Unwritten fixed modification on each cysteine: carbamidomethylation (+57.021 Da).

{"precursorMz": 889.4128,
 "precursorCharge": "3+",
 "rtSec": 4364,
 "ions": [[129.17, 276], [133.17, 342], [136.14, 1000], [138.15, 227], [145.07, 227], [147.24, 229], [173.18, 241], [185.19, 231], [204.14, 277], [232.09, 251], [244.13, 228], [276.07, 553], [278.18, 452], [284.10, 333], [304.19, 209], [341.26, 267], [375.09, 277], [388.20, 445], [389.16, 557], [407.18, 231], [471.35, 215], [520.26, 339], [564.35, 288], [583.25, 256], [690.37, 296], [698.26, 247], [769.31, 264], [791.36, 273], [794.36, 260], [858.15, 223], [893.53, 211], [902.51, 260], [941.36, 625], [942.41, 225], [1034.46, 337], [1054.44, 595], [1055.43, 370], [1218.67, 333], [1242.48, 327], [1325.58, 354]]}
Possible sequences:
1) TAAN[+0.9840]GHCIDIYACALDQTGLLEMK, very likely, 90%
Modifications: deamidation on N4 | Theoretical neutral mass: 2665.2186 Da | Protein: Protein transport protein Sec23B (SEC23B, Q15437) | Stretches of unproven order: T1-A2, N4-D9, Y11-C13, A14-L15, D16-Q17, G19-L20
Annotated peaks:
136.14	immonium Y
941.36	b9
1054.44	b10
389.16	y3-H2O
278.18	y2
388.20	a5
1055.43	b10 M+1
520.26	y4
1034.46	y9
1218.67	y11
690.37	y6
204.14	y3++
129.17	y1-H2O
791.36	y7
902.51	y8-NH3
173.18	b2
407.18	y3
147.24	y1
244.13	b3
145.07	a2
942.41	b9 M+1
471.35	b9++

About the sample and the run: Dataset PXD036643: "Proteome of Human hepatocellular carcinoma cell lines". This sample is of Homo sapiens origin. Recorded for this sample: run type: fraction series; strain: HCCLM3; material: cultured cells; health: hepatocellular carcinoma; medium: DMEM with 10% fetal bovine serum; extract: whole-cell lysate tryptic peptides, high-pH reversed-phase fractionated; fraction: 5. Peptides were produced with trypsin as the protease. The peptide ions were fragmented by HCD; the mass spectrometer was Q Exactive HF. Expect fragment mass errors of up to 0.5 m/z.